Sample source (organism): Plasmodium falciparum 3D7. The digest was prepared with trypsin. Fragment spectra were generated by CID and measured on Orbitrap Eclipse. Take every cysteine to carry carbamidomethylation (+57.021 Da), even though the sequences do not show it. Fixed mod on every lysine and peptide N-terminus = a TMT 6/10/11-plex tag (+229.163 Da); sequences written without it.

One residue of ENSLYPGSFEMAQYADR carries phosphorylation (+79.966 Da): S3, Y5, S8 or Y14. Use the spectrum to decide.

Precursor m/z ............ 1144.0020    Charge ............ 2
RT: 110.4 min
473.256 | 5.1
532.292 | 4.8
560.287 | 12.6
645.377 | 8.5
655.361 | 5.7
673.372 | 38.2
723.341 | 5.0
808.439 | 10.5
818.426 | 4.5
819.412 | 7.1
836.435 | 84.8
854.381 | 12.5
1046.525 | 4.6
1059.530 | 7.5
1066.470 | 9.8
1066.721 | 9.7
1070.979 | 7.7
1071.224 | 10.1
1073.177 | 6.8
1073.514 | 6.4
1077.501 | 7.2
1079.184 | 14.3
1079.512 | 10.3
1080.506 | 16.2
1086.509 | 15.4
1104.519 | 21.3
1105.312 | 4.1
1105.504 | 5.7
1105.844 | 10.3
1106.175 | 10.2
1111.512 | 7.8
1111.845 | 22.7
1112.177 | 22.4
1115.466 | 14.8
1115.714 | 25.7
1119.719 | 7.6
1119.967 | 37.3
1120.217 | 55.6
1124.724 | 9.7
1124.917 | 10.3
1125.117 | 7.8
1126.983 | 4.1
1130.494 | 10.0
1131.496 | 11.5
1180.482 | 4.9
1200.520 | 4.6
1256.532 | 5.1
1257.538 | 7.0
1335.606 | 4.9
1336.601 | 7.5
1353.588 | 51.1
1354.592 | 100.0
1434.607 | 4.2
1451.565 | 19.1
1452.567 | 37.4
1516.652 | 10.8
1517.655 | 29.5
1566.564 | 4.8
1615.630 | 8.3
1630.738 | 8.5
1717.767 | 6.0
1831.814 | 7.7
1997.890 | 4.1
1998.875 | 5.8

The modification is placed on S8, which gives ENSLYPGS[Phospho]FEMAQYADR. ion(s): b5+ at 836.435 and y12+ at 1451.565 | fits: S8 | does not fit: Y5. The modification must be on S8, not on S3, to fit b4+ at 673.372, b5+ at 836.435 and y12+ at 1451.565. What is seen for y6+ at 723.341, y7+ at 854.381 and y9+ at 1130.494 fits S8 and does not fit Y14.

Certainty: very high
Ions assigned: 836.435 [b5+]; 1353.588 [y12-H3PO4+]; 673.372 [b4+]; 1451.565 [y12+]; 560.287 [b3+]; 854.381 [y7+]; 1131.496 [y9+ isotope]; 1516.652 [y13-H3PO4+]; 808.439 [a5+]; 1130.494 [y9+]; 645.377 [a4+]; 1059.530 [b8-H3PO4+]; 819.412 [b5-NH3+]; 1257.538 [y11-H3PO4+ isotope]; 655.361 [b4-H2O+]; 473.256 [b2+]; 1256.532 [y11-H3PO4+]; 723.341 [y6+]; 532.292 [a3+]; 818.426 [b5-H2O+]